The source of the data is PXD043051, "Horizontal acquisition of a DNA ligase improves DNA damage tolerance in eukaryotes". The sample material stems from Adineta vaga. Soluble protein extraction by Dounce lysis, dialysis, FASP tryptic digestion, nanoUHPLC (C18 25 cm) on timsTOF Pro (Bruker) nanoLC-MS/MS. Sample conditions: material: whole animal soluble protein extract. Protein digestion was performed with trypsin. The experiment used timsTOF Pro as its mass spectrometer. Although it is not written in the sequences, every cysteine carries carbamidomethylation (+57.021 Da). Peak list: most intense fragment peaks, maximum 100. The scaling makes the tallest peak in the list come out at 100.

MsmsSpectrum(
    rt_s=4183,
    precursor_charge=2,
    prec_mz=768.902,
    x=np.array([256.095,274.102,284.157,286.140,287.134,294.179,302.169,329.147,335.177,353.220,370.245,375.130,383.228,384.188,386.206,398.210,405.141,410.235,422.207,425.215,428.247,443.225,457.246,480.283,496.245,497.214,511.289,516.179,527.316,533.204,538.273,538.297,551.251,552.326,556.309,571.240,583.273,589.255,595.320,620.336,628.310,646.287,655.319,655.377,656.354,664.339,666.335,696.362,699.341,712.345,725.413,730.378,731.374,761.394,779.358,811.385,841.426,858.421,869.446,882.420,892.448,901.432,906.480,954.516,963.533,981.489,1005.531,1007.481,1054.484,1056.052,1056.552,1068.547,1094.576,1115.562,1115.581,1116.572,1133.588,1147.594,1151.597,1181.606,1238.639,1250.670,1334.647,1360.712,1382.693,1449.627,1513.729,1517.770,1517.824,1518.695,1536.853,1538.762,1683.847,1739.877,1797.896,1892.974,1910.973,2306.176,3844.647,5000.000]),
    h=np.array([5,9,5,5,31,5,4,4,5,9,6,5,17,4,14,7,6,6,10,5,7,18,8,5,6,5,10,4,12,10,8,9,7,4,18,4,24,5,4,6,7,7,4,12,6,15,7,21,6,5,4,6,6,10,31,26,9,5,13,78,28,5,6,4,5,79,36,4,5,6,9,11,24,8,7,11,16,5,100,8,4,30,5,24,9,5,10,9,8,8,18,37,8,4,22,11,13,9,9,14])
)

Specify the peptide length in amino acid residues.
15 residues in total.

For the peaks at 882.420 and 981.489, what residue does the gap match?
The interval measures 99.069 and matches valine (V), residue mass 99.068.

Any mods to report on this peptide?
Negative.

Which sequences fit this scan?
1. SAQVGIVADLSSDFK, probability 0.99

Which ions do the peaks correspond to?
1151.60 → y11
981.49 → y9
882.42 → y8
287.13 → b3
1250.67 → y12
811.39 → y7
1094.58 → y10
583.27 → y5
1360.71 → y13-H2O
696.36 → y6
556.31 → b6
443.23 → b5
1133.59 → y11-H2O
386.21 → b4
655.38 → b7
538.30 → b6-H2O
496.25 → y4
286.14 → internal-VAD
425.22 → b5-H2O
294.18 → y2
954.52 → b10